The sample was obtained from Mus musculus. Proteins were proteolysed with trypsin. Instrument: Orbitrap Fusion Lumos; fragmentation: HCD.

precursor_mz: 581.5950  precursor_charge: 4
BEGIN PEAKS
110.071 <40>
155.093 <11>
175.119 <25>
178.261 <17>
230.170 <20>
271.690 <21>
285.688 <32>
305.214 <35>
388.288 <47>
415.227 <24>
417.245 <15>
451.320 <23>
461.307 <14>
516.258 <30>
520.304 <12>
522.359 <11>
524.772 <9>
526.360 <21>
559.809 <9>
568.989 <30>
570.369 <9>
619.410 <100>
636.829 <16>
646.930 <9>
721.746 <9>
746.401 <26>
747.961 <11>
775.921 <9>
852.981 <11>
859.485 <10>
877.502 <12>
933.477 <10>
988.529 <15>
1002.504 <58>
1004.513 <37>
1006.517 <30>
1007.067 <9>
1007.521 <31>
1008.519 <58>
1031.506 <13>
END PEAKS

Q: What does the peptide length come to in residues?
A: 13 residues in total.

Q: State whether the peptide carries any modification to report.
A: Yes. Modification entry: a TMTpro tag on K2, a TMTpro tag on K10 and a TMTpro tag on K13.

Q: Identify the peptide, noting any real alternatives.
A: HK[TMTpro]GSDSDQLK[TMTpro]PAK[TMTpro] - 99%

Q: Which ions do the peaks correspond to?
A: imm H at 110.071, b2++ at 285.688, whole tag at 305.214, b5++ at 415.227, y1 at 451.320, b7++ at 516.258, y2 at 522.359, y4++ at 526.360, b10+++ at 568.989, b2 at 570.369, y3 at 619.410, b9++ at 636.829, y6++ at 646.930, y8++ at 747.961, b10++ at 852.981, y11++ at 877.502, b7 at 1031.506

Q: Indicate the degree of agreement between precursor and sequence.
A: theoretical_mz=581.5942; error=+1.4 ppm.